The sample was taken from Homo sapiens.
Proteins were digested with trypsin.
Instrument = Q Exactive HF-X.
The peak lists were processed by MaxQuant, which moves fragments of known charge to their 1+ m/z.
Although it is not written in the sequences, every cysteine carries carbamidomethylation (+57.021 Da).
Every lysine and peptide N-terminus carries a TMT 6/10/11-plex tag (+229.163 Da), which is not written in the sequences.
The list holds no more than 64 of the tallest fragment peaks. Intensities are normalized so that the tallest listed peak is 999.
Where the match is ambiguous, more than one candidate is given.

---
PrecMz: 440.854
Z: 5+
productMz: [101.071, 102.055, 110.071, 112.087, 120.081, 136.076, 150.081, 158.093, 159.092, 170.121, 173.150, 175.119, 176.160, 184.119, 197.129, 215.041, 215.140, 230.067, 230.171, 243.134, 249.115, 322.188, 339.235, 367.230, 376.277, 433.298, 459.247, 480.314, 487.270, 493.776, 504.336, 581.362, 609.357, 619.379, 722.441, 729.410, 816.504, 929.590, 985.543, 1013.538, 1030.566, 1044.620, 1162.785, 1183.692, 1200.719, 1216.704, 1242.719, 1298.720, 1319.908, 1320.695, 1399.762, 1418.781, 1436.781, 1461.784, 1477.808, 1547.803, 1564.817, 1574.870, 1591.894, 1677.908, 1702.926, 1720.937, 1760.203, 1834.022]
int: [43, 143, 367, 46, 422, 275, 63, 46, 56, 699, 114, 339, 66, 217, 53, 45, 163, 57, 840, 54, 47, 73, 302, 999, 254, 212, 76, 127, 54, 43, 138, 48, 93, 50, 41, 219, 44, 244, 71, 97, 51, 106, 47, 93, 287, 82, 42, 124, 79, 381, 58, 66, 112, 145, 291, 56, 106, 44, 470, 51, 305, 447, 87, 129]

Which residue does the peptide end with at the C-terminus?
Arginine, symbol R.

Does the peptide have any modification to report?
No, nothing to report.

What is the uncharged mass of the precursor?
Evaluating 5 × (m/z − 1.00728) gives 2199.234 Da.

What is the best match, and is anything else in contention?
HLELYDRDLKHFR 99%

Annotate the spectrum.
b1 367.230
whole tag 230.171
y10 1591.894
y11 1720.937
immonium F 120.081
immonium H 110.071
y1 175.119
y11-H2O 1702.926
a1 339.235
y7 1200.719
immonium Y 136.076
y5 929.590
b1^2 184.119
int LE-CO 215.140
y9-NH3 1461.784
immonium E 102.055
y12 1834.022
b2 480.314
y8-NH3 1298.720
y6 1044.620
y7-NH3 1183.692
b3 609.357
y3 459.247
y2 322.188
int LE 243.134
a3 581.362
y1-NH3 158.093
immonium R-NH3 112.087
y4 816.504
y10-NH3 1574.870
b4 722.441

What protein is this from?
U3 small nucleolar RNA-associated protein 15 homolog (UTP15, Q8TED0), residues 360 to 372.

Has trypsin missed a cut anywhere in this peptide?
The sequence shows 2: after R7 and K10.

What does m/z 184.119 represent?
m/z 184.119 = b1^2; the first residue (H), charge 2+.

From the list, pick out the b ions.
b1, b2, b3 and b4.